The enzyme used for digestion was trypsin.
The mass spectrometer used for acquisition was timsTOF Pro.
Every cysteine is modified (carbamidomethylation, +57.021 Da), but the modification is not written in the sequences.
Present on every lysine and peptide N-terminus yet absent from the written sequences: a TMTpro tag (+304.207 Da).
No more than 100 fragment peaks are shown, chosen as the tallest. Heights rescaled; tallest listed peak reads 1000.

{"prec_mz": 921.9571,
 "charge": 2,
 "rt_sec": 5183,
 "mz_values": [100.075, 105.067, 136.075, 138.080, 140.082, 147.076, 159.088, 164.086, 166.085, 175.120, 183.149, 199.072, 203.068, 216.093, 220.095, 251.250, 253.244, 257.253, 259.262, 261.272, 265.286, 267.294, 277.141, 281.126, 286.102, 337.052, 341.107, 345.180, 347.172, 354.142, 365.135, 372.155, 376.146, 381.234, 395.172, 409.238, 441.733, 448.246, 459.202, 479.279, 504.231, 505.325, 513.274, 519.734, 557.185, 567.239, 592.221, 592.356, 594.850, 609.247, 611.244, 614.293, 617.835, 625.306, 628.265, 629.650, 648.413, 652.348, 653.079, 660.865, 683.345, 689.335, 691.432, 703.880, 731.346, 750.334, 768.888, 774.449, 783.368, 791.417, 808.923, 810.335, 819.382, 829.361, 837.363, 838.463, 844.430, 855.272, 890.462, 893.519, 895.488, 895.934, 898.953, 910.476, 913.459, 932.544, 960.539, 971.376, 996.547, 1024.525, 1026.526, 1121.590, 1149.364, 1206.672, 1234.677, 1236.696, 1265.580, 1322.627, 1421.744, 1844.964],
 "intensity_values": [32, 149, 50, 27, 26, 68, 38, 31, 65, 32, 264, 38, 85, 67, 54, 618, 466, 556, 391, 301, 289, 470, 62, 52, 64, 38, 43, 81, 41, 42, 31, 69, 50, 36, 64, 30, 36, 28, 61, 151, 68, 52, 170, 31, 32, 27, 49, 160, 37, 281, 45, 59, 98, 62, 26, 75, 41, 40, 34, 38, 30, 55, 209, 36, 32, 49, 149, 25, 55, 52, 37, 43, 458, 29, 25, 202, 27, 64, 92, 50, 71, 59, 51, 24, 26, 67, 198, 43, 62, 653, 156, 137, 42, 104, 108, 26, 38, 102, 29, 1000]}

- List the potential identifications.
  SSIVM[Oxidation]GEPISQSSSN
Estimated probability: 99%
Also possible: nothing close

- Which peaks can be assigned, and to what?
  y2 220.095
y6 609.247
y8 819.382
b2 479.279
b3 592.356
b4 691.432
b5 838.463
b6 895.488
b7 1024.525
b8 1121.590
b9 1234.677
y2-NH3 203.068
y4-H2O 376.146
y6-NH3 592.221
b7-CH4SO 960.539
a9 1206.672
p-NH3^2 913.459

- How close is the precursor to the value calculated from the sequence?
  Since the calculated m/z is 921.9574, the error works out to -0.3 ppm.

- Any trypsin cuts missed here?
  None were missed.

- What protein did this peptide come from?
  Polyribonucleotide nucleotidyltransferase 1, mitochondrial (Pnpt1, A0A8C2LVM9), residues 773 to 787.

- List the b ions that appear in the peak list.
  b2, b3, b4, b5, b6, b7, b8 and b9.